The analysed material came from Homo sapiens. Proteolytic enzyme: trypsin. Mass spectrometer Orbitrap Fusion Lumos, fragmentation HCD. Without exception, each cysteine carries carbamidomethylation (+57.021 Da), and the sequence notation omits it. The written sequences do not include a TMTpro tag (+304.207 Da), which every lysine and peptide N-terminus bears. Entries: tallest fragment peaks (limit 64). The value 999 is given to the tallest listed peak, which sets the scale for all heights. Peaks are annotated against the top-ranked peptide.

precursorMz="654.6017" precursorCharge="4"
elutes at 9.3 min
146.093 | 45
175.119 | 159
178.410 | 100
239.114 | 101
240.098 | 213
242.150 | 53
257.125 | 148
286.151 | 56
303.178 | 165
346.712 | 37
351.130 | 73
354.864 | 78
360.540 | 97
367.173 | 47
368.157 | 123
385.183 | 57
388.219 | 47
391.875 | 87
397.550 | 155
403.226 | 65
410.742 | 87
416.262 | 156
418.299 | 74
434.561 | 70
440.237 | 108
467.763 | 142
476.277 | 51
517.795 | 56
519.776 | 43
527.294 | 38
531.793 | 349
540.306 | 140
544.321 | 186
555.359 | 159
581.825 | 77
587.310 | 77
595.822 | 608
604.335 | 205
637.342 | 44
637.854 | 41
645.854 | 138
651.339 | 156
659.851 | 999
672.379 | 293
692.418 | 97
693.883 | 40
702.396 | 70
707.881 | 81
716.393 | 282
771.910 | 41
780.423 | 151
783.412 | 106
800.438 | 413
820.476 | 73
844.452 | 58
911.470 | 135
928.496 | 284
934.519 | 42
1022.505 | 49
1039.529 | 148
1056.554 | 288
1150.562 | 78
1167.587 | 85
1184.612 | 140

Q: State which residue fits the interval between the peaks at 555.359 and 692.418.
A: A residue mass of 137.059, that of histidine (H), matches the observed gap of 137.059.

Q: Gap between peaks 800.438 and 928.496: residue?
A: Observed 128.058, residue mass 128.059, matched to glutamine (Q).

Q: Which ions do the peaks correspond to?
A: 175.12 (y(1)), 303.18 (y(2)), 416.26 (y(3)), 544.32 (y(4)), 672.38 (y(5)), 800.44 (y(6)), 928.50 (y(7)), 1056.55 (y(8)), 1184.61 (y(9)), 418.30 (b(1)), 555.36 (b(2)), 692.42 (b(3)), 346.71 (b(3)^2), 820.48 (b(4)), 410.74 (b(4)^2), 934.52 (b(5)), 467.76 (b(5)^2), 531.79 (b(6)^2), 354.86 (b(6)^3), 595.82 (b(7)^2), 397.55 (b(7)^3), 659.85 (b(8)^2), 440.24 (b(8)^3), 716.39 (b(9)^2), 780.42 (b(10)^2), 844.45 (b(11)^2), 286.15 (y(2)-NH3), 527.29 (y(4)-NH3), 783.41 (y(6)-NH3), 911.47 (y(7)-NH3), 1039.53 (y(8)-NH3), 1167.59 (y(9)-NH3), 1022.51 (y(16)-NH3^2), 587.31 (b(7)-NH3^2), 651.34 (b(8)-NH3^2), 707.88 (b(9)-NH3^2), 771.91 (b(10)-NH3^2), 242.15 (int(QI)), 257.13 (int(QQ)), 385.18 (int(QQQ))

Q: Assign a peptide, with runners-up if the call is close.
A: LHHQNQQQIQQQQQQLQR
Confidence in the match: 99%
Other contenders: none close

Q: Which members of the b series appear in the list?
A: b1, b2, b3, b4, b5, b6, b7, b8, b9, b10 and b11.

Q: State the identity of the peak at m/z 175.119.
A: m/z 175.119 is assigned as y(1), that is, the last residue (R), charge 1+.

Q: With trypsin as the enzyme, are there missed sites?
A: None.